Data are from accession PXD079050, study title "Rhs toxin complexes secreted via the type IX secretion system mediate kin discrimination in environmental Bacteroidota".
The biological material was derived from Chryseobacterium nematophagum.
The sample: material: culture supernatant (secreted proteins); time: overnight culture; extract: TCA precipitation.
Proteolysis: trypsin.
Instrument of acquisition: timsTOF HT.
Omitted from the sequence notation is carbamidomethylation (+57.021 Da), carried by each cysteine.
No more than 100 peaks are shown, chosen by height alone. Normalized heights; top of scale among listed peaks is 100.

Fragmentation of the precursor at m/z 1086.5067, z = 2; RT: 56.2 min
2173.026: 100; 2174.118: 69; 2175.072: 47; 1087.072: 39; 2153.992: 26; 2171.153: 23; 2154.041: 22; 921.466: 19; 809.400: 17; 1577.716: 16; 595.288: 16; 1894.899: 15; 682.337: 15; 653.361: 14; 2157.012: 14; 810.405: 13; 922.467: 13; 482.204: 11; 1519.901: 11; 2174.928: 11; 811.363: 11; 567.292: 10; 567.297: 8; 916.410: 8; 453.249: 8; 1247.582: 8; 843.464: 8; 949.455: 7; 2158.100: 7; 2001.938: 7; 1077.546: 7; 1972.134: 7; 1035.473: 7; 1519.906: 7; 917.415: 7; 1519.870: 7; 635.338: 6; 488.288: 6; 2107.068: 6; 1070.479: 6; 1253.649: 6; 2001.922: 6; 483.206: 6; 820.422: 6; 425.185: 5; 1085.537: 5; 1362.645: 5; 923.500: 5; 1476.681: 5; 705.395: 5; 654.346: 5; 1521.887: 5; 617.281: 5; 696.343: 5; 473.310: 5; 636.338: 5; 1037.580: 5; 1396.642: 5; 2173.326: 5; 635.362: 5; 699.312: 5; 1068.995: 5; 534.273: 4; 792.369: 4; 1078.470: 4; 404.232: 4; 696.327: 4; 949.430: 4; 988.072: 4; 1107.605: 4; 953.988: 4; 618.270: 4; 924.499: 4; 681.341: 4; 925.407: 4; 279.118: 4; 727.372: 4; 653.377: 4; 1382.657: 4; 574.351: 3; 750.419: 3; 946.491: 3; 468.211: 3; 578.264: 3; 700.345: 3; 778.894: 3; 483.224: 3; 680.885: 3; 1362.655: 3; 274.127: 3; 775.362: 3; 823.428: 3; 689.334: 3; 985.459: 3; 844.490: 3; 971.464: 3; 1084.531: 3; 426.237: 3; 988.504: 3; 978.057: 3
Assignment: NYFGITDNYYTDMTGLVGK
Est. probability: 99%
Formula: C98H142N22O32S
Explained intensity: 19%
Backbone bonds with an ion: 13 of 18
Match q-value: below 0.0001
Residues the ladder does not order: N1-Y2, G15-K19
Interpreted peaks: 921.466 y9, 1577.716 y14, 595.288 b5, 1894.899 y17, 922.467 y9+i, 482.204 b4, 811.363 b7, 567.292 a5, 1247.582 y11, 1070.479 b9-H2O, 483.206 b4+i, 820.422 y8, 425.185 b3, 1476.681 y13, 705.395 y7, 696.343 b6, 473.310 y5, 925.407 b8, 574.351 y6, 578.264 b5-NH3, 1084.531 y10